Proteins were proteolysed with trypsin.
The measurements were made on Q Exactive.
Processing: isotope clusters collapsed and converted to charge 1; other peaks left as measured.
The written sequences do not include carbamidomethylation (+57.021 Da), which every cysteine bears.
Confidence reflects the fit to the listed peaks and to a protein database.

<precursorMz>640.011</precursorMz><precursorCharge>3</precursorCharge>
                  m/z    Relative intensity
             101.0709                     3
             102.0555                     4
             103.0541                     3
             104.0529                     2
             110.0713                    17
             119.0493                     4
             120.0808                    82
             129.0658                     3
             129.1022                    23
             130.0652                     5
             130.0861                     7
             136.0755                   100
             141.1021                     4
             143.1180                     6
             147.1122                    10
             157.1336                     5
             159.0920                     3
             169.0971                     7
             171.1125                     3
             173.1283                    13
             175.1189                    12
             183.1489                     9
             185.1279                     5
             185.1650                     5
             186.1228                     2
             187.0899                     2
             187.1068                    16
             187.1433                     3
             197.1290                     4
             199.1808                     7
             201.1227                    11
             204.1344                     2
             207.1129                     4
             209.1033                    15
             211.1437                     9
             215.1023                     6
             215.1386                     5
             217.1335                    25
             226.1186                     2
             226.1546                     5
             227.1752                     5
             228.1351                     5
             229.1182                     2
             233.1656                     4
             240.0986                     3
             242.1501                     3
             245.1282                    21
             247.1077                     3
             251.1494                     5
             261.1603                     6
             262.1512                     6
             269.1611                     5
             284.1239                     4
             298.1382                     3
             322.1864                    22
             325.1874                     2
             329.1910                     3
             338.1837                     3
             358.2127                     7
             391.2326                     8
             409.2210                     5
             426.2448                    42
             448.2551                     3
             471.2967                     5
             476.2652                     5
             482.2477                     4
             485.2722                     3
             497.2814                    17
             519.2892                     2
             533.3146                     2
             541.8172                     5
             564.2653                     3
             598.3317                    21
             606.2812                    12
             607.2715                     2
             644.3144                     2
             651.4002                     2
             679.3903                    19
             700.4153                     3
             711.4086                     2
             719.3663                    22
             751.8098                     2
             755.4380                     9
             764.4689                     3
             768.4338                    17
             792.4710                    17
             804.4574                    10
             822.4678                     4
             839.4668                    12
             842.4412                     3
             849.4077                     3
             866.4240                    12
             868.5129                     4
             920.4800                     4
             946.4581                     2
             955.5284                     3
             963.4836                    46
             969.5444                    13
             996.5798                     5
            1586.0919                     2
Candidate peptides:
  AHLPLFLYPFLNTESR (99%)
Formula: C92H136N22O23
Calculated mass: 1917.0149 Da
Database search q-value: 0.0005
Source protein: CCR4-NOT core subunit (DASC09_059130, A0AAV5QV28)
Protein positions: 241-256
Neutral mass: 1917.011 Da
Order taken from the database: A1-H2, P4-F6, N12-E14
Fragment ions: {"E immonium": 102.0555, "H immonium": 110.0713, "F immonium": 120.0808, "Y immonium": 136.0755, "y1": 175.1189, "internal-LP-28": 183.1489, "b2": 209.1033, "internal-LP": 211.1437, "internal-LN": 228.1351, "internal-LF-28": 233.1656, "y2-17": 245.1282, "internal-HL": 251.1494, "internal-LF": 261.1603, "y2": 262.1512, "b3": 322.1864, "internal-PLF": 358.2127, "internal-LPLF": 471.2967, "y8^2": 482.2477, "y5": 606.2812, "a6": 651.4002, "b6": 679.3903, "y6": 719.3663, "b7": 792.4710, "y7-17": 849.4077, "y7": 866.4240, "y8-17": 946.4581, "b8": 955.5284, "y8": 963.4836}